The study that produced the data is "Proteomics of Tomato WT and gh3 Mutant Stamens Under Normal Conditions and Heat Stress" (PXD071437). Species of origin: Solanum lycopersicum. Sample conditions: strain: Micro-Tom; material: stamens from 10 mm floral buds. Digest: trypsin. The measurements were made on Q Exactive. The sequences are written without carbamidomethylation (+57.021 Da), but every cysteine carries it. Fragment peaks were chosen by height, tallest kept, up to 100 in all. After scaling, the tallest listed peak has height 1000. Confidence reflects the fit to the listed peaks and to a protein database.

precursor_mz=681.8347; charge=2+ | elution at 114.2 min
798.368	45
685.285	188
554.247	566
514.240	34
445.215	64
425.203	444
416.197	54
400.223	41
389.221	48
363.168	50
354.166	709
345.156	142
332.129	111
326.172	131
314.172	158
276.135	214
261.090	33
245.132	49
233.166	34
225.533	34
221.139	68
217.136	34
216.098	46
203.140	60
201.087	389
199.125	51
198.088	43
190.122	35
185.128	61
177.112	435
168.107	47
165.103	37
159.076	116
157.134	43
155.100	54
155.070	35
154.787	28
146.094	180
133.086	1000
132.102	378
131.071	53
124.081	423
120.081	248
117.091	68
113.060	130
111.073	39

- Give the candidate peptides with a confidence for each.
  [Gln->pyro-Glu]-QELAEMIFQSAL - 0.99

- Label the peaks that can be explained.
  132.10 y1; 203.14 y2; 354.17 b3; 425.20 b4; 554.25 b5; 685.29 b6; 798.37 b7; 185.13 y2-H2O; 400.22 y4-H2O; 326.17 a3; 314.17 int. ELA; 332.13 int. AEM; 345.16 int. FQS-H2O; 363.17 int. FQS; 389.22 int. IFQ; 445.22 int. LAEM; 120.08 imm(F)